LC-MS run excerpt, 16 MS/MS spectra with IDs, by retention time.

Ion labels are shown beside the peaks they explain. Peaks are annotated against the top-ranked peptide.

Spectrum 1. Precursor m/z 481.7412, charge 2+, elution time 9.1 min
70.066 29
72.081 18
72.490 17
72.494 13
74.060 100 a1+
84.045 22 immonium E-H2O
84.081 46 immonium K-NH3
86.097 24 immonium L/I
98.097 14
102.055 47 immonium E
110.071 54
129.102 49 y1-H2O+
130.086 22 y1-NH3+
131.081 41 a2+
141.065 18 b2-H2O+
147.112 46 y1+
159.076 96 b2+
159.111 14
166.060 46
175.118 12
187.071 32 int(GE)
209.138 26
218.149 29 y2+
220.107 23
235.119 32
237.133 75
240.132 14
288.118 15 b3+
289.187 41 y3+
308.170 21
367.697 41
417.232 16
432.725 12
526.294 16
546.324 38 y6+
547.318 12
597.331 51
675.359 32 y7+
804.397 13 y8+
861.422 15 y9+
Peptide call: TGEEGSIAAK (99%)
Share of listed intensity explained: 57%; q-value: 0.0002

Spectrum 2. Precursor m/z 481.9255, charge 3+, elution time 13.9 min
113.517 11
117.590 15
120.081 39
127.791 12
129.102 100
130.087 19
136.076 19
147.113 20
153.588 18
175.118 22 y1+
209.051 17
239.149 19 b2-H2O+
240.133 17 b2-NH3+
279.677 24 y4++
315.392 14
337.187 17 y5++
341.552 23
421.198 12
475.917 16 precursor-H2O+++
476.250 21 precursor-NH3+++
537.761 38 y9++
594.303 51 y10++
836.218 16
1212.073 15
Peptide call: QKLASQDDLNRR (90%)
Share of listed intensity explained: 39%; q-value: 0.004

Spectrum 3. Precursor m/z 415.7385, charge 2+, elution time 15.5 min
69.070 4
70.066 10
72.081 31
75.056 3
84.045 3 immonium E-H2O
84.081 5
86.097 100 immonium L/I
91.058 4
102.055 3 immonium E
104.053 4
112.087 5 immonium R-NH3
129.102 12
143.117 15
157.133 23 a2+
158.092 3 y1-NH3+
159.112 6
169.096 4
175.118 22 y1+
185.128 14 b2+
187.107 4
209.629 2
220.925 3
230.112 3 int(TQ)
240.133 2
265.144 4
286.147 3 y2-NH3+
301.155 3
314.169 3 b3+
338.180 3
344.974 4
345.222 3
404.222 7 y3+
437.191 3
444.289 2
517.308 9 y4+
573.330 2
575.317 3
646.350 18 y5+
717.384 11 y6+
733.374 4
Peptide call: IAEITQR (99%)
Share of listed intensity explained: 61%; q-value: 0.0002

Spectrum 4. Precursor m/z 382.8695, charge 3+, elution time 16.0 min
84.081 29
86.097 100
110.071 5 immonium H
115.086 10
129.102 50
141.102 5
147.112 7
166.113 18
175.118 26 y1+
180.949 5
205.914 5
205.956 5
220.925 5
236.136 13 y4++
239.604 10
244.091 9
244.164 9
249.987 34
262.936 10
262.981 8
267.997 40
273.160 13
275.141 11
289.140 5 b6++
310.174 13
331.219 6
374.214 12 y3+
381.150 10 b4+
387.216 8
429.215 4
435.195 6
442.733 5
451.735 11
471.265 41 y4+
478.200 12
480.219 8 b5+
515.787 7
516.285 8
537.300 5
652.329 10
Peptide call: GDHAVPVPAQR (99%)
Share of listed intensity explained: 20%; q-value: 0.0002

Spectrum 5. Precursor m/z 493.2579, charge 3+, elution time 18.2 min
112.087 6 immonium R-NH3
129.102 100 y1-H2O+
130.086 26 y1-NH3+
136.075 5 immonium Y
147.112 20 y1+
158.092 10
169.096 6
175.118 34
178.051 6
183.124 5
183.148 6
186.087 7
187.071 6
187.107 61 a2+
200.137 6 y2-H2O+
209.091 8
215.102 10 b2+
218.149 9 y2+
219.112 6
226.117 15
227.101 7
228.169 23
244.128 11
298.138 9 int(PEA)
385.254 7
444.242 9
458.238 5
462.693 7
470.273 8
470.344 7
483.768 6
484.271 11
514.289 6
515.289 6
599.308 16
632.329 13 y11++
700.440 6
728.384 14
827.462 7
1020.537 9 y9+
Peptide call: DVDKSVYRPEAAK (90%)
Share of listed intensity explained: 51%; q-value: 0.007

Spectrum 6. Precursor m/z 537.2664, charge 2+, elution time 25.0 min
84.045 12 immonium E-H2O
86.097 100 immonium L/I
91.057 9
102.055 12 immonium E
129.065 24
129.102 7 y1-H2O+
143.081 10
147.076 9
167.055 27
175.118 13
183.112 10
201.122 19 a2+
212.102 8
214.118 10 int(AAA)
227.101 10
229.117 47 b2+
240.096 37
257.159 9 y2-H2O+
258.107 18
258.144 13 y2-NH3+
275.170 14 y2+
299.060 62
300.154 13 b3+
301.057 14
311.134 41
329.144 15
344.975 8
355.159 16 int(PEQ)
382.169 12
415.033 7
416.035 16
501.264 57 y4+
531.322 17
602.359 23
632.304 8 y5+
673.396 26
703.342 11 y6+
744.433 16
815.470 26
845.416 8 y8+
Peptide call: IDAAAMPEQK (99%)
Share of listed intensity explained: 44%; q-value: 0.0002
Another precursor seems to contribute: EQAAAAGLSVR [z=2] - y1+ 175.118, b2+ 258.107, b3+ 329.144, y5+ 531.322, y6+ 602.359, y7+ 673.396, y8+ 744.433, y9+ 815.470

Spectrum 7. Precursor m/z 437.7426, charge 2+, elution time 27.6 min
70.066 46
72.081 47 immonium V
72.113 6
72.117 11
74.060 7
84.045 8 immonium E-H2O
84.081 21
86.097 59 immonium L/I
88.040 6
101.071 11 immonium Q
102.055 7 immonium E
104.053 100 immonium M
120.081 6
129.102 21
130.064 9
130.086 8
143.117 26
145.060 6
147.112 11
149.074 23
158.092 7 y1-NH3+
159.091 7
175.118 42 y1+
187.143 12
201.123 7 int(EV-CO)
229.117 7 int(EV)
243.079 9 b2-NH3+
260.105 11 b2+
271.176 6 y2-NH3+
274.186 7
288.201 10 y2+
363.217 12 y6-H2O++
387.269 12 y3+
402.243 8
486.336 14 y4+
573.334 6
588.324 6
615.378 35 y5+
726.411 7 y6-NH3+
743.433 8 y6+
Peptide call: MQEVVLR (99%)
Share of listed intensity explained: 62%; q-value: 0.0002

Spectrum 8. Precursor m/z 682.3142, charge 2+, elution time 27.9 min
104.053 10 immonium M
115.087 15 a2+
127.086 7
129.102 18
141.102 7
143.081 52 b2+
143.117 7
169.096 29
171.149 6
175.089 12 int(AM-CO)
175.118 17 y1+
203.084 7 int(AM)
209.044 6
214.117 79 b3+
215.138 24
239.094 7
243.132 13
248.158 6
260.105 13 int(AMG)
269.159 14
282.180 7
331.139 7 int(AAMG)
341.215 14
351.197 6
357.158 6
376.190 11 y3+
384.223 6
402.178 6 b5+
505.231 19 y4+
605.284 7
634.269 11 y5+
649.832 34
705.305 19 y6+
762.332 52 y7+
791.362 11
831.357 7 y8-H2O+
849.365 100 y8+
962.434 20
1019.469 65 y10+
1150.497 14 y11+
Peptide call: AAAMGLSGAEENSR (99%)
Share of listed intensity explained: 67%; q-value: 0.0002

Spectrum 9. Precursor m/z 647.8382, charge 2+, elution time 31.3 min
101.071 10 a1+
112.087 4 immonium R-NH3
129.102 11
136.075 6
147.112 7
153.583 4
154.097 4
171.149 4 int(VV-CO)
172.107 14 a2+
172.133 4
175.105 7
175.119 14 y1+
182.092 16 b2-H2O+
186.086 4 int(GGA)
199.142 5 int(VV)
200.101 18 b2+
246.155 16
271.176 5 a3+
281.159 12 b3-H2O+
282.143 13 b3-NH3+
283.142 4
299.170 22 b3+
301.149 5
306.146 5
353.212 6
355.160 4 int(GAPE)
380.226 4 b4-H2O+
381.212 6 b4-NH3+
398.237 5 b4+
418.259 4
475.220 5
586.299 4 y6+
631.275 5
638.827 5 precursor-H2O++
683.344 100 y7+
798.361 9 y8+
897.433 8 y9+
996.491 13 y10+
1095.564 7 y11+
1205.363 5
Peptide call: QAVVVDPGGAPER (99%)
Share of listed intensity explained: 76%; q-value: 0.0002

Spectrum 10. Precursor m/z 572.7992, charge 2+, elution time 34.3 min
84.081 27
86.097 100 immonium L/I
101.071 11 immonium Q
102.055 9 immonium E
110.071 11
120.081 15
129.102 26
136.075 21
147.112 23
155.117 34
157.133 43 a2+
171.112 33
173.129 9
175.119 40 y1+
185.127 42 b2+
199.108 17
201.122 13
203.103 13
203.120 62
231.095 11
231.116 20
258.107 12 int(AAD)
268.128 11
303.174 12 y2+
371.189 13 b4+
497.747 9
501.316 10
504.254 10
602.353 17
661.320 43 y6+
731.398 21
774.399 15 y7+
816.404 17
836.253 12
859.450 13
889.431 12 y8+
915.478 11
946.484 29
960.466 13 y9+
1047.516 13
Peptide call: LAADLSAAEQR (99%)
Share of listed intensity explained: 42%; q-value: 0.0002

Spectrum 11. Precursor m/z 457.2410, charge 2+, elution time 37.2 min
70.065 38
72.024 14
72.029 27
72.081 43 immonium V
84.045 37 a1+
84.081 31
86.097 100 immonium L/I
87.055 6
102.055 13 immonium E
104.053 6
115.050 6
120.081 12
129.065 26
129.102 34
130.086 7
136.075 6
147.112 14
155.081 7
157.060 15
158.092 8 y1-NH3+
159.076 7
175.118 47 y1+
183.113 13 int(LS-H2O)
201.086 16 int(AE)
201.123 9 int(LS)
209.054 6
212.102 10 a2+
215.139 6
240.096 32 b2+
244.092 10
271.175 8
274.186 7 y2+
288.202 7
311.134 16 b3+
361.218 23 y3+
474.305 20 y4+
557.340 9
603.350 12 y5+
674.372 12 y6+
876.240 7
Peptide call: (pyro)-QQAELSVR (90%)
Share of listed intensity explained: 58%; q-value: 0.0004

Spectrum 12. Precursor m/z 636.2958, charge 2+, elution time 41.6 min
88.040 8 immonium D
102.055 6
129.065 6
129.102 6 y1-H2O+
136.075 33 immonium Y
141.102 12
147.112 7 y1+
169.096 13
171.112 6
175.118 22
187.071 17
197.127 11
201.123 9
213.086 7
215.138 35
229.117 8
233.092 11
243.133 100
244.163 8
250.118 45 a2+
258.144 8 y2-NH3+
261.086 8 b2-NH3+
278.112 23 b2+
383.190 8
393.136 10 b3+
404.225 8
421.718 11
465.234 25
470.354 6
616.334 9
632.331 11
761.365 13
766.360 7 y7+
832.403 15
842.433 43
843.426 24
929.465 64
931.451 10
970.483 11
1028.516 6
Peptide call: NYDIAADAYQK (90%)
Share of listed intensity explained: 23%; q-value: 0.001

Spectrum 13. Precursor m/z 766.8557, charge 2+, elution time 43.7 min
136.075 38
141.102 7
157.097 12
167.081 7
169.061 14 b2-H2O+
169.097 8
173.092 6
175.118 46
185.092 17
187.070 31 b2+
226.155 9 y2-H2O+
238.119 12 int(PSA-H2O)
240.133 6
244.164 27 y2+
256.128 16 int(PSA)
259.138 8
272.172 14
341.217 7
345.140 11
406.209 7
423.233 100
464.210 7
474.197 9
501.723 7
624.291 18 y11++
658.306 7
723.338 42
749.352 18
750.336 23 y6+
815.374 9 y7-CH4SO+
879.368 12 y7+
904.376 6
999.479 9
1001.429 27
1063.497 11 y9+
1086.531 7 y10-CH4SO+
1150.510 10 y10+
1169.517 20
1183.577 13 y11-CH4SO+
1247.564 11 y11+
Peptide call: EGVPSAIEEM(ox)TEPK (99%)
Share of listed intensity explained: 33%; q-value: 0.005

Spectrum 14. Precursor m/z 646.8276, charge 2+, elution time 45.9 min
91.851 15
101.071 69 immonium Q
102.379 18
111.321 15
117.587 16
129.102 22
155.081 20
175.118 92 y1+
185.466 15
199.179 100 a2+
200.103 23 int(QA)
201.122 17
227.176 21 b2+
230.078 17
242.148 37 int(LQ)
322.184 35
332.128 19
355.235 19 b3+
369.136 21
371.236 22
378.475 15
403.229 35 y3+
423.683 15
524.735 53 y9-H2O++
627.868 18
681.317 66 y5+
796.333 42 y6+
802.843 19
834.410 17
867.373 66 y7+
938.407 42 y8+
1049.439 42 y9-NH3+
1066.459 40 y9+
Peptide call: LLQAADYDVER (99%)
Share of listed intensity explained: 69%; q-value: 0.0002

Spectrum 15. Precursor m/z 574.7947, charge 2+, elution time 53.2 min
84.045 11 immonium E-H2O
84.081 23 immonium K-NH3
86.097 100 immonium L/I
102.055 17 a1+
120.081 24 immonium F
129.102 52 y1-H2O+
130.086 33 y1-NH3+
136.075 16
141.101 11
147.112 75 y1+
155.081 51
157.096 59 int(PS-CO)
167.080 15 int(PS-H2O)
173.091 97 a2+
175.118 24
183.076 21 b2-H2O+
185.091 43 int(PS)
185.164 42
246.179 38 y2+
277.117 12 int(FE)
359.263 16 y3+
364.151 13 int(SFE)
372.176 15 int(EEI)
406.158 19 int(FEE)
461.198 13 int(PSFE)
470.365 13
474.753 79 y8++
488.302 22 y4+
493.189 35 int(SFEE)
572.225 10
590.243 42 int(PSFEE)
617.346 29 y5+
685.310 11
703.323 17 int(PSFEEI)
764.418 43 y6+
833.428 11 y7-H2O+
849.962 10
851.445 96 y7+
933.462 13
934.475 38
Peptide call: EAPSFEEIVK (99%)
Share of listed intensity explained: 82%; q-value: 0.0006

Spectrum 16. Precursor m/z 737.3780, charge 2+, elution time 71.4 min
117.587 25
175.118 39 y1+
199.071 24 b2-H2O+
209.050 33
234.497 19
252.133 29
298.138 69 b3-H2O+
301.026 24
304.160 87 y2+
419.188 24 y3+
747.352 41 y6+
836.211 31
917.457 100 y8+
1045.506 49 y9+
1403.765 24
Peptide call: ESVLQGIQSLDER (90%)
Share of listed intensity explained: 70%; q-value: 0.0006

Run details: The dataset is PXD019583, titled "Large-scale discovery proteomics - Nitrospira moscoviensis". Species of origin: Nitrospira moscoviensis. Sample conditions: run type: fraction series; strain: M-1; genome: NZ_CP011801.1; material: cells; medium: NOB mineral salts medium with nitrite; setting: membrane bioreactor, steady state; extract: soluble protein fraction, high pH reversed-phase fractionated; fraction: high pH fraction 2. Protease used: trypsin. Instrument for these spectra: Q Exactive.